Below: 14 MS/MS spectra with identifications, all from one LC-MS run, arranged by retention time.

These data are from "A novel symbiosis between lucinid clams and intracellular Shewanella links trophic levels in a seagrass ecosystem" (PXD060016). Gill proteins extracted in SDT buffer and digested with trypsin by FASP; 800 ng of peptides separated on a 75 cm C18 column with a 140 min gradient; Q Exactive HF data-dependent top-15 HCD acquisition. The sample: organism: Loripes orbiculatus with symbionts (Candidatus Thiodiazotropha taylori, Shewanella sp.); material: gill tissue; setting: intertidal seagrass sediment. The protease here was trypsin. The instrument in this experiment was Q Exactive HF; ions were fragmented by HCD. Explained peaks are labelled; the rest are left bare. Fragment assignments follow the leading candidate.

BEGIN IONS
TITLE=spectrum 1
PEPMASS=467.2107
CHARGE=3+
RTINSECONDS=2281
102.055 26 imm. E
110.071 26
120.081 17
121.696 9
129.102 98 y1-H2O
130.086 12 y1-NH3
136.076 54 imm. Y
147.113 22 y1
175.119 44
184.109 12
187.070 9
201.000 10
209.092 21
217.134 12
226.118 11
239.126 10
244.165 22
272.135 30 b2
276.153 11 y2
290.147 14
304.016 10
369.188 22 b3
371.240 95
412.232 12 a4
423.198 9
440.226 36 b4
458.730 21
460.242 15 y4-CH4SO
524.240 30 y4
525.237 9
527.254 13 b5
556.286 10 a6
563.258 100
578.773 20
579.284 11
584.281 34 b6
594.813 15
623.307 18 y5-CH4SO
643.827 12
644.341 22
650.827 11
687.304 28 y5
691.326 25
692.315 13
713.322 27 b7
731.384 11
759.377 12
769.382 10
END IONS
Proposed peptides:
- RDPASGEYTM(ox)EK, probability 99%

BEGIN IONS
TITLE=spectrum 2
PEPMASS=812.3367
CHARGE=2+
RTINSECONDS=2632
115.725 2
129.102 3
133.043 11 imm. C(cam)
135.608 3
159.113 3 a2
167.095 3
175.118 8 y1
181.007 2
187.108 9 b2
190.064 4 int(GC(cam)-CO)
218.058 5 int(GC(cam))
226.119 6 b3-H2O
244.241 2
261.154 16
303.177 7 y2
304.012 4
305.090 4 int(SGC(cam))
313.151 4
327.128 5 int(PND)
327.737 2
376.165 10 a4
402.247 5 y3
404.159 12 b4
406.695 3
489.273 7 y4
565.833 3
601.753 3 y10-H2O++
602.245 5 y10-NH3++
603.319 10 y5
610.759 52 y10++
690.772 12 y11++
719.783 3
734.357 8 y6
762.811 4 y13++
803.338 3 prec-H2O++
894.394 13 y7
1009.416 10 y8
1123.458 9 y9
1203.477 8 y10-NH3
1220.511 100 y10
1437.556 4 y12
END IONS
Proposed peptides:
- VSGC(cam)PNDC(cam)MNSVQR, probability 99%

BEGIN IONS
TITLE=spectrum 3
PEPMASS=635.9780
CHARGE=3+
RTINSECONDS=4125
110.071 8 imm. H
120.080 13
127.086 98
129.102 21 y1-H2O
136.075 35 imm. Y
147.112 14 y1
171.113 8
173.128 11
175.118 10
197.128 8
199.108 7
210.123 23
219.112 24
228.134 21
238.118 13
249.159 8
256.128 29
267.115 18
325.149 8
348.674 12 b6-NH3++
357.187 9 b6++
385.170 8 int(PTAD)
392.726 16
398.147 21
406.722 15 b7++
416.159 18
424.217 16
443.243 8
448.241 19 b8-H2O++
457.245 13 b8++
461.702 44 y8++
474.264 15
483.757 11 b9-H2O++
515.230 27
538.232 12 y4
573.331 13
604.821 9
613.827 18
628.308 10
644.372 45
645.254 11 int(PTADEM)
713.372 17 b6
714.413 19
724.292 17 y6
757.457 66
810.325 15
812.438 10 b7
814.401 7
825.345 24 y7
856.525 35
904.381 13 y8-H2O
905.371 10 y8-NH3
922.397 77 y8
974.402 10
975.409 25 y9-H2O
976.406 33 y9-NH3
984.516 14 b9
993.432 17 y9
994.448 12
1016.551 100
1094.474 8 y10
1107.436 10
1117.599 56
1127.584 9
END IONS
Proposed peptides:
- KGHYLNVTAPTADEMMK, probability 99%

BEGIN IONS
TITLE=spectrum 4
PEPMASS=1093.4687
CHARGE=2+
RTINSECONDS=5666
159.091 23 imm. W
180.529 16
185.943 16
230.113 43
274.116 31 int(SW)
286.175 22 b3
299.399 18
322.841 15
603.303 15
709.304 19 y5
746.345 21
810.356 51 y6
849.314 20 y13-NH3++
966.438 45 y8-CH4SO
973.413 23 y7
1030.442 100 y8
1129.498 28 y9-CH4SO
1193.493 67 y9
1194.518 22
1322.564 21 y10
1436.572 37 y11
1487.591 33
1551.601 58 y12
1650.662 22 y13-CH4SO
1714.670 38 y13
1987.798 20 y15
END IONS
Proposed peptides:
- VVSWYDNEYGYTC(cam)NM(ox)LR, probability 99%

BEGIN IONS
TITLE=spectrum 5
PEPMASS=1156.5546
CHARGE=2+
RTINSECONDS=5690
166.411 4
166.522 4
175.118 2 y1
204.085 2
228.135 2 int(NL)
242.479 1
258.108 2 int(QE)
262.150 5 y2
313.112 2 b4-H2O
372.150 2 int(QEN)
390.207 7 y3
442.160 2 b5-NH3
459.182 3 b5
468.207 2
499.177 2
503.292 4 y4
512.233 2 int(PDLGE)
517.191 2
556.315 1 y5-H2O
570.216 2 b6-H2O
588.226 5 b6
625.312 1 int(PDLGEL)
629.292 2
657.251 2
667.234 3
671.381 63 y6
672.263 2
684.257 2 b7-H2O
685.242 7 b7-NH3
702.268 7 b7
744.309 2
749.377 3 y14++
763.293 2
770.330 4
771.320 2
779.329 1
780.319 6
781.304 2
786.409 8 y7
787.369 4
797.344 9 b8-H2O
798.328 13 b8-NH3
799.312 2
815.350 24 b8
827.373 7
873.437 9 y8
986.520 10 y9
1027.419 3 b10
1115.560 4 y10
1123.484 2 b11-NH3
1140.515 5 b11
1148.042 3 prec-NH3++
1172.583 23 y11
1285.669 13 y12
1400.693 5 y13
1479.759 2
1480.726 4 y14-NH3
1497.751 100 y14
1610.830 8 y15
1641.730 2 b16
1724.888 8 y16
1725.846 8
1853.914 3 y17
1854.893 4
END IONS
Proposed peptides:
- ADGSQENLPDLGELSDPALQSR, probability 99%

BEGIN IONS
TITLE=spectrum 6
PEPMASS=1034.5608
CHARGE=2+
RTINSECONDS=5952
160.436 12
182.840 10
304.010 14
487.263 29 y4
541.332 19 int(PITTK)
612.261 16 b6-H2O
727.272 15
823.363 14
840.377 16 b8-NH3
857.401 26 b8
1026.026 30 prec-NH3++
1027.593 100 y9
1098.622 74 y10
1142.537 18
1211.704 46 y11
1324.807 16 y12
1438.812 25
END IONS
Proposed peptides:
- NGETDLNLLAPITTKPWGK, probability 90%

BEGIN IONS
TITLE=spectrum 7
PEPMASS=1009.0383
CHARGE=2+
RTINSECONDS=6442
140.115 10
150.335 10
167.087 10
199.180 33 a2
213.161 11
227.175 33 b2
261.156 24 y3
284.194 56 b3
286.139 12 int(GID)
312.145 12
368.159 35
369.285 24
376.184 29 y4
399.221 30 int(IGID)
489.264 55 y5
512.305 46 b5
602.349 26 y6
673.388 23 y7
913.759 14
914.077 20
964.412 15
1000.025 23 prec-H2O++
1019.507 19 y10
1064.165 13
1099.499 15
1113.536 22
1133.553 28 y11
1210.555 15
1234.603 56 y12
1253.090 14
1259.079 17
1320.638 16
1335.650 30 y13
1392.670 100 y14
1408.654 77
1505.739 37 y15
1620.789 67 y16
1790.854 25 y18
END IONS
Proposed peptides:
- IIGIDLGTTNSC(cam)VAILDGGK, probability 99%

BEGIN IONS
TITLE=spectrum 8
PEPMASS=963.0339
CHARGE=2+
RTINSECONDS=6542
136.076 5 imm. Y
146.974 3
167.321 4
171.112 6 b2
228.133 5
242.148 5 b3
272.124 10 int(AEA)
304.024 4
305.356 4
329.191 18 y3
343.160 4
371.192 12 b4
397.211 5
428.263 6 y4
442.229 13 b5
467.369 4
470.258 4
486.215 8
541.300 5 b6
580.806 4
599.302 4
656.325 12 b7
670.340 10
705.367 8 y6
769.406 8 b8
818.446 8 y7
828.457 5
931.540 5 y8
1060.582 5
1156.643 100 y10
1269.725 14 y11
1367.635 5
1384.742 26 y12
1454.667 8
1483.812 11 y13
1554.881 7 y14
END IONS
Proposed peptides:
- AVAEAVDIPQILYNVPGR, probability 99%

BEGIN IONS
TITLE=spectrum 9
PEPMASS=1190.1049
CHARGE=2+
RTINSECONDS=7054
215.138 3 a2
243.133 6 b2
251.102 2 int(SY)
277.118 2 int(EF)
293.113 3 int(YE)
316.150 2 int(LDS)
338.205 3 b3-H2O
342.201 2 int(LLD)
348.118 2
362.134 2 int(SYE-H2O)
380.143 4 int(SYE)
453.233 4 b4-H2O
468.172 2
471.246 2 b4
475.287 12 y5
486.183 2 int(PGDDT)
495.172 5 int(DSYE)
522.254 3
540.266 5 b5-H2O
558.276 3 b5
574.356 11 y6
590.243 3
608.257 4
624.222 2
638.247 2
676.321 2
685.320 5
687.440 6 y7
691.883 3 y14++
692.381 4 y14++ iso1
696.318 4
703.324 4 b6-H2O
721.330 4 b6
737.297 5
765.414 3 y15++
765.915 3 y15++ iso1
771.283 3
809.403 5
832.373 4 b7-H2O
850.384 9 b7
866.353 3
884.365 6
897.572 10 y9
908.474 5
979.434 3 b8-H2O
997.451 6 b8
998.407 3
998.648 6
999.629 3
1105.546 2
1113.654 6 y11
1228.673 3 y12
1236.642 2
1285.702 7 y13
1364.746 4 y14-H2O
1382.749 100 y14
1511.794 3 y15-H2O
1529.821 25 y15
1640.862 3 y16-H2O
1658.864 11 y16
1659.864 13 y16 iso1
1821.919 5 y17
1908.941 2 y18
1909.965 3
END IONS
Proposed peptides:
- ELLDSYEFPGDDTPIIVGSALK, probability 99%

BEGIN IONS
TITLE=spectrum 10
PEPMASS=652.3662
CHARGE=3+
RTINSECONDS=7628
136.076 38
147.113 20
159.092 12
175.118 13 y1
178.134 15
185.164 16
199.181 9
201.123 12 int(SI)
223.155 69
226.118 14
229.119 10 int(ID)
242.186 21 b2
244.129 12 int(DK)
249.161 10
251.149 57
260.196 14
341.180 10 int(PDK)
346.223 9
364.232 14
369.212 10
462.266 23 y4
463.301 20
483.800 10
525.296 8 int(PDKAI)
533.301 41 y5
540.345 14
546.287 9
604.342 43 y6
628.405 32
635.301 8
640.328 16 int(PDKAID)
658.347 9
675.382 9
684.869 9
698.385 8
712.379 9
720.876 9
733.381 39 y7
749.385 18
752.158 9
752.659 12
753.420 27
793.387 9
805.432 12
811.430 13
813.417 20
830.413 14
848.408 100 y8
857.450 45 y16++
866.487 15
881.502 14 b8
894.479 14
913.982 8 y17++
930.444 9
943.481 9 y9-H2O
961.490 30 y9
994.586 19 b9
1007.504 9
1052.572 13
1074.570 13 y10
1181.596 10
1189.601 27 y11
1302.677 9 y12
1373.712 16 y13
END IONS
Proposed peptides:
- KLPDKAIDLIDEAASSIR, probability 99%

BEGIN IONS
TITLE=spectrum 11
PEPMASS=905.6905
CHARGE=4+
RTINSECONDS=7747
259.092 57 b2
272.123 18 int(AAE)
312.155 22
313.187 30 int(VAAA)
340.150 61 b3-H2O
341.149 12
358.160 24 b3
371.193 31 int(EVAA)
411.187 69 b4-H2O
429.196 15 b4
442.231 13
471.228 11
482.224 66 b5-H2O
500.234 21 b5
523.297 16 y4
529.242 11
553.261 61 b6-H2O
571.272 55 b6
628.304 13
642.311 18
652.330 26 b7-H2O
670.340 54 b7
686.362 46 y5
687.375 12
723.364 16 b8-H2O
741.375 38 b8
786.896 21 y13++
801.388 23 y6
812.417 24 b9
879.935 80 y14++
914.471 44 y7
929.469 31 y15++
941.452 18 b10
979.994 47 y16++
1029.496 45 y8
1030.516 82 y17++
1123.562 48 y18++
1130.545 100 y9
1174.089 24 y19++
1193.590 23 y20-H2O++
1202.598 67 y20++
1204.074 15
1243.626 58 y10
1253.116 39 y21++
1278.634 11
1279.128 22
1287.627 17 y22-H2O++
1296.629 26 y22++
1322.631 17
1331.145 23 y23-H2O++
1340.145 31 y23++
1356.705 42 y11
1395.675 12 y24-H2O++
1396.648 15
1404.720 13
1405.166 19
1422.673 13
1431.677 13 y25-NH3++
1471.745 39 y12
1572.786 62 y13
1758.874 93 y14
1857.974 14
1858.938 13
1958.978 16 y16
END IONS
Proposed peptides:
- EEVAAAVAAESSTGTWTTVWTDLLTDLDYYKGR, probability 99%

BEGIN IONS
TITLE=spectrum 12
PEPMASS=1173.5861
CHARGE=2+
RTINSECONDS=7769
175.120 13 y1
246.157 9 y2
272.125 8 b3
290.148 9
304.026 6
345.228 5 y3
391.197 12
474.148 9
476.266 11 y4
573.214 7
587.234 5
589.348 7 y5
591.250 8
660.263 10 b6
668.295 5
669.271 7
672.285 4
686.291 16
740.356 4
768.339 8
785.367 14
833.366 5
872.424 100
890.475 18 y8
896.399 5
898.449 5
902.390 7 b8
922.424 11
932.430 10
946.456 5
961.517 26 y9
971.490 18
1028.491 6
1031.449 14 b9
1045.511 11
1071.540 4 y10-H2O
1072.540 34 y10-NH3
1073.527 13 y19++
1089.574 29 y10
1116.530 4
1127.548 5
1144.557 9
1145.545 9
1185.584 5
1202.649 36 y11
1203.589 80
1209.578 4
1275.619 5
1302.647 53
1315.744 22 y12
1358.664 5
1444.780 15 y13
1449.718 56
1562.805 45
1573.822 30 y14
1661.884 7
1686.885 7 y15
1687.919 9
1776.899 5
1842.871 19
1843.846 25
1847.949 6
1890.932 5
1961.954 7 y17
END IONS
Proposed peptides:
- AEALDC(cam)IEEIIQASDVIMVAR, probability 99%

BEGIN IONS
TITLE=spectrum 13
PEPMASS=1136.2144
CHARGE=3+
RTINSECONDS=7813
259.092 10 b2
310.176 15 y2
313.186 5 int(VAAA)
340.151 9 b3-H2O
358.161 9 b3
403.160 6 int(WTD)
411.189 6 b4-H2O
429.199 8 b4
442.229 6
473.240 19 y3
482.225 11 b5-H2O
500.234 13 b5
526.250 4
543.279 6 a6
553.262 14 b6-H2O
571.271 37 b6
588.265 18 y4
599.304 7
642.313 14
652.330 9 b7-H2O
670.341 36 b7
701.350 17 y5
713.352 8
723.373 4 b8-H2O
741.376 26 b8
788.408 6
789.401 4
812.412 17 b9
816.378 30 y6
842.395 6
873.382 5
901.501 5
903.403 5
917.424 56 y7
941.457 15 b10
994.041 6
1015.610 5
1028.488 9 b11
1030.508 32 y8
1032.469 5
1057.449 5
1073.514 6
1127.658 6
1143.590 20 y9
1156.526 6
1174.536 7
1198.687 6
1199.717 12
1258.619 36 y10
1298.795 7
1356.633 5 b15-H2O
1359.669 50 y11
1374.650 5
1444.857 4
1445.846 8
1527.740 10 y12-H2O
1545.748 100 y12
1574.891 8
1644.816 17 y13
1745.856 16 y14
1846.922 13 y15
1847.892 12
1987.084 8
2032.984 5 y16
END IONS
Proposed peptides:
- EEVAAAVAAESSTGTWTTVWTDLLTDLDYYK, probability 99%

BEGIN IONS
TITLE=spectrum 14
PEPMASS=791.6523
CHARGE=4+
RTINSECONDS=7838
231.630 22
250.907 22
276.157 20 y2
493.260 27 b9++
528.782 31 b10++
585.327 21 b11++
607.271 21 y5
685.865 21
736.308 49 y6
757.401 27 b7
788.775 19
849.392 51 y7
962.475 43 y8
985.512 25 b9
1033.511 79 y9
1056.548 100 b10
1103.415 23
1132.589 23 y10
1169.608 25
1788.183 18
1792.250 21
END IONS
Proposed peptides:
- AVSKEEILDAIAEMSVMDVVALIEAMEEK, probability 90%